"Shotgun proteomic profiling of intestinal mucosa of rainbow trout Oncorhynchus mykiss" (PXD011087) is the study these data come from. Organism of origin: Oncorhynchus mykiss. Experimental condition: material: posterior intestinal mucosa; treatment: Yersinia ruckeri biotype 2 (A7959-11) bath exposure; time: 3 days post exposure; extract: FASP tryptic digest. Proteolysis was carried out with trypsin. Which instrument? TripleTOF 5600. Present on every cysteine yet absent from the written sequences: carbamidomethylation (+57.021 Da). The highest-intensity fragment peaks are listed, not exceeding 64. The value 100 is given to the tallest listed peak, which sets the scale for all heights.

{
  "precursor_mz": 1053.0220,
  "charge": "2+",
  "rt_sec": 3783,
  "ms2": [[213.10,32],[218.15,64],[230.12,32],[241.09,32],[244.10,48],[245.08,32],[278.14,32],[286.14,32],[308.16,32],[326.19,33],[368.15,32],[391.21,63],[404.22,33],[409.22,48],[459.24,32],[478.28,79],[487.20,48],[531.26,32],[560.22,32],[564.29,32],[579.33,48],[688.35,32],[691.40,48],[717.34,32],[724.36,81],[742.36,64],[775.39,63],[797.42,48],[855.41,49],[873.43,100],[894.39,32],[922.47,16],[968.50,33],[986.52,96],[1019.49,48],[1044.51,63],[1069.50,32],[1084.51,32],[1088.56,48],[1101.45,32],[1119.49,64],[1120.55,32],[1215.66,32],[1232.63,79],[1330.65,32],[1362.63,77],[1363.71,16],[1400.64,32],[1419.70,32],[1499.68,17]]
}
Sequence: AVIGHTYMLTQDEELWAK
Certainty: good
Competing matches: none found
Modified residues: none; Chemical formula: C95H145N23O29S; Monoisotopic mass: 2104.0299 Da; Error: -0.2 ppm; Backbone bonds with an ion: 6 of 17; Neutral mass: 2104.029 Da
What each peak is: 218.15 = y2, 775.39 = y6, 1232.63 = y10, 478.28 = b5, 579.33 = b6, 873.43 = b8, 986.52 = b9, 1330.65 = b12, 855.41 = b8-H2O, 968.50 = b9-H2O, 1044.51 = precursor-NH3 2+, 409.22 = IGHT internal